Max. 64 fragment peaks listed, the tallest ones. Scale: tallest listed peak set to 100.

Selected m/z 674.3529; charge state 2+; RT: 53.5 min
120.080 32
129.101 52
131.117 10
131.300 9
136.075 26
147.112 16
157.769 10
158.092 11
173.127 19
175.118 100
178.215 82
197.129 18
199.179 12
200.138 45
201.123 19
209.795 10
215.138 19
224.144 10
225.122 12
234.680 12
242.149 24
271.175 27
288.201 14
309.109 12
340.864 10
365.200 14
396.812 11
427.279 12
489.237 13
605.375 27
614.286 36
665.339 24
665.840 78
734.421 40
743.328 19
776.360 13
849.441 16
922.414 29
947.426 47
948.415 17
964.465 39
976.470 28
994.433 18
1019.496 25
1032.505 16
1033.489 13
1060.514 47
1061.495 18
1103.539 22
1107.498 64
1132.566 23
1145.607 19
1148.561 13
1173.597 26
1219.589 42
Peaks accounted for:
y1	175.12
precursor-NH3^2	665.84
b8	947.43
b9	1060.51
a2	200.14
y6	734.42
y8	964.47
b5	614.29
imm. F	120.08
y5	605.38
y2-NH3	271.18
b10	1173.60
precursor-H2O^2	665.34
y9-NH3	1103.54
b6	743.33
y7	849.44
a9	1032.51
y2	288.20
y1-NH3	158.09
Candidate: NIRDDEGFIIR (very strong, 99%)
Mods: none; Formula: C58H94N18O19; Precursor error: -2.2 ppm; Matched intensity: 47%; Backbone bonds with an ion: 7 of 10; Protein's organism: Homo sapiens; Residues whose order the peaks leave open: N1-R3, G7-F8

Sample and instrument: The sample was prepared from Homo sapiens. Protease for the digest: trypsin. Instrument for these spectra: Orbitrap Fusion Lumos.